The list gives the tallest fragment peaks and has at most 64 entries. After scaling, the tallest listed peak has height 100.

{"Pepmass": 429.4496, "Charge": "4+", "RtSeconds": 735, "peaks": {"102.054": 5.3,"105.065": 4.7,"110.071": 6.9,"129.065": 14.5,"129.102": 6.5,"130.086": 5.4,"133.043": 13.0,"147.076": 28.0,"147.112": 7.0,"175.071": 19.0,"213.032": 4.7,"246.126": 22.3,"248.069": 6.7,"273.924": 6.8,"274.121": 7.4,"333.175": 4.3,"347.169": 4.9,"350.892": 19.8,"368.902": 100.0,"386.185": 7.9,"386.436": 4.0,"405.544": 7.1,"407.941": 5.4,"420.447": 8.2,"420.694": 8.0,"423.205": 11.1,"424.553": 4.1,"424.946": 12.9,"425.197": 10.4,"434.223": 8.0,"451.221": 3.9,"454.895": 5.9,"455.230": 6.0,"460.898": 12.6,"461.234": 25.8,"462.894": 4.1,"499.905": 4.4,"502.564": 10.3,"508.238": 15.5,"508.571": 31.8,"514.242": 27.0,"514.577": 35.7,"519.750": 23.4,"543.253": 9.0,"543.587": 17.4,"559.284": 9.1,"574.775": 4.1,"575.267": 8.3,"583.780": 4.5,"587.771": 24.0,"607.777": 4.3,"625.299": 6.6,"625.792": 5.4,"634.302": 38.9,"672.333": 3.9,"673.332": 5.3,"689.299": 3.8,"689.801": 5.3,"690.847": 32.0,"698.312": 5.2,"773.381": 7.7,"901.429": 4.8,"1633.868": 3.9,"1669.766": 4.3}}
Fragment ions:
- y1, 147.112
- y3, 333.175
- y4, 434.223
- y6, 672.333
- y7, 773.381
- y8, 901.429
- y8++, 451.221
- y9++, 519.750
- y10++, 583.780
- y11++, 634.302
- y11+++, 423.205
- y12++, 690.847
- y12+++, 460.898
- y13+++, 514.242
- y14+++, 543.253
- b2, 175.071
- y1-H2O, 129.102
- y1-NH3, 130.086
- y10-H2O++, 574.775
- y10-NH3++, 575.267
- y11-H2O++, 625.299
- y11-NH3++, 625.792
- a2, 147.076
- parent-H2O++++, 424.946
- parent-NH3++++, 425.197
- immonium E, 102.054
- immonium H, 110.071
- immonium C(cam), 133.043
- y13+++ iso1, 514.577
- y14+++ iso1, 543.587
Rank 1: SSC[+57.0215]LTQHQTTHTGEK (confident)
Formula: C68H111N23O27S | Theoretical neutral mass: 1713.7740 Da | Precursor mass error: -2.8 ppm | Share of listed intensity explained: 49% | Backbone bonds with an ion: 12 of 14 | Neutral mass: 1713.769 Da

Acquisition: Conditions of this sample: run type: standard. Peptides were fragmented with HCD. Material: synthetic peptides.